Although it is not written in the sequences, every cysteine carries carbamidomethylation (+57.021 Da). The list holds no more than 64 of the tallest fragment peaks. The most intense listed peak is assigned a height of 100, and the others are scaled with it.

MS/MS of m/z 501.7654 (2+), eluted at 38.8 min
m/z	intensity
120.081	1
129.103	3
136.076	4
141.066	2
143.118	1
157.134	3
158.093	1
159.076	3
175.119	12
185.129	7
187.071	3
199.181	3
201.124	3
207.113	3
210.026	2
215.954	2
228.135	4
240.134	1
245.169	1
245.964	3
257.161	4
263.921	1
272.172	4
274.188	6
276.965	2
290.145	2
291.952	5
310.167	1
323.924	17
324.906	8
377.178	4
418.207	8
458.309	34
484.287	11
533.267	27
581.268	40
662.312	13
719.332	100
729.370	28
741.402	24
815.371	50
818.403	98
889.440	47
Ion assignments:
  175.119 y1
  290.145 y2
  377.178 y3
  533.267 y5
  662.312 y6
  719.332 y7
  818.403 y8
  889.440 y9
  185.129 b2
  158.093 y1-NH3
  157.134 a2
  159.076 internal GE-CO
  187.071 internal GE
  228.135 internal AVG
What it could be:
- IAVGEGVSDR, 0.99
Precursor mass error: +2.1 ppm
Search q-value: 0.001
Protein: Synaptic vesicle membrane protein VAT-1 homolog (VAT1, Q99536)
Neutral mass: 1001.516 Da
Residues whose order the peaks leave open: G6-V7

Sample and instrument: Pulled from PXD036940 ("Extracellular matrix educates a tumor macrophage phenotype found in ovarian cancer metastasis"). The sample was taken from Homo sapiens. Sample details: clinical group: ovarian cancer metastasis; extract: ECM enrichment, urea solubilization, trypsin digest. The peptides come from proteins digested with trypsin. Instrument used: Q Exactive.